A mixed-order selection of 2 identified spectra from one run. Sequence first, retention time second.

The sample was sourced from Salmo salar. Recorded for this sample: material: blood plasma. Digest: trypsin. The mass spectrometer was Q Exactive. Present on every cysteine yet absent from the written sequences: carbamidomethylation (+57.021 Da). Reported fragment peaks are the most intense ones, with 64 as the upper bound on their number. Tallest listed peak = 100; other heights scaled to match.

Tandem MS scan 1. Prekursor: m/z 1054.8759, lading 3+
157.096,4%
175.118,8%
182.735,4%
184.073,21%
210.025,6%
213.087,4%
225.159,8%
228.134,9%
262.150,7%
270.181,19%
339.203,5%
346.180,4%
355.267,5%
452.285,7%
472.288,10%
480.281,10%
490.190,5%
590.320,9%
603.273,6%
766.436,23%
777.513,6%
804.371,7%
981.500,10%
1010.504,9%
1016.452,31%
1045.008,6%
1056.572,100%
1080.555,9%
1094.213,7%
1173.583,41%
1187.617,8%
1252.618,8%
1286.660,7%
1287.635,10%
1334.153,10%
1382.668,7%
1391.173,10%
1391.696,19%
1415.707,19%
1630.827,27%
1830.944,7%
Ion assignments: y(1) at 175.118, y(6) at 766.436, y(8) at 1010.504, y(9) at 1173.583, y(10) at 1286.660, y(11) at 1415.707, y(13) at 1630.827, y(15) at 1830.944, y(17) 2+ at 1045.008, y(18) 2+ at 1080.555, y(20) 2+ at 1187.617, b(2) at 157.096, b(3) at 270.181, b(5)-NH3 at 480.281, b(10)-H2O at 1056.572, internal LN at 228.134
Sequence: VGLLNYETIAEETVSKEIYEDTYTLLR
ID confidence: secure, 99%
Also possible: n/a
Recorded at 149.9 min

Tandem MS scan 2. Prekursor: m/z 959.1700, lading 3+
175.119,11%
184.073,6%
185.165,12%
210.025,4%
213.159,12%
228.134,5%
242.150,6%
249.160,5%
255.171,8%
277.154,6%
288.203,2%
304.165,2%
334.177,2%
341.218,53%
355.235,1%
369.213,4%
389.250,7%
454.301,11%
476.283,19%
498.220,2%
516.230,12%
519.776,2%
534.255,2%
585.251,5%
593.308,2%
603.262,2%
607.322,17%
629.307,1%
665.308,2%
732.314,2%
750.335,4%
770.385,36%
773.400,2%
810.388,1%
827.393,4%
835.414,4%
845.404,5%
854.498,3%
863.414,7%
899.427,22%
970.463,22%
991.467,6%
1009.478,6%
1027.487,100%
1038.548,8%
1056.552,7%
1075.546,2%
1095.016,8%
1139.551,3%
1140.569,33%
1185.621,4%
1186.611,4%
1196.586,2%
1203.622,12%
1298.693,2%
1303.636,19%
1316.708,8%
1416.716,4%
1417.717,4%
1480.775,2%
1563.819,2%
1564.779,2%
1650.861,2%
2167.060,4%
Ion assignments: y(1) at 175.119, y(2) at 288.203, y(3) at 389.250, y(4) at 476.283, y(5) at 607.322, y(5) 2+ at 304.165, y(6) at 770.385, y(7) at 899.427, y(8) at 970.463, y(9) at 1027.487, y(10) at 1140.569, y(11) at 1303.636, y(12) at 1416.716, y(9)-H2O at 1009.478, internal LV-CO at 185.165, internal LV at 213.159, internal VQ at 228.134, internal QL at 242.150, internal LY-CO at 249.160, internal LY at 277.154, internal YLG at 334.177, internal LVQ at 341.218, internal LVQL at 454.301, internal PTTTD at 516.230, internal PTTTDS at 603.262, y(12) 13C at 1417.717
Sequence: QKLVQLPTTTDSFLYLGAEYMSTIR
ID confidence: secure, 99%
Also possible: n/a
Recorded at 148.7 min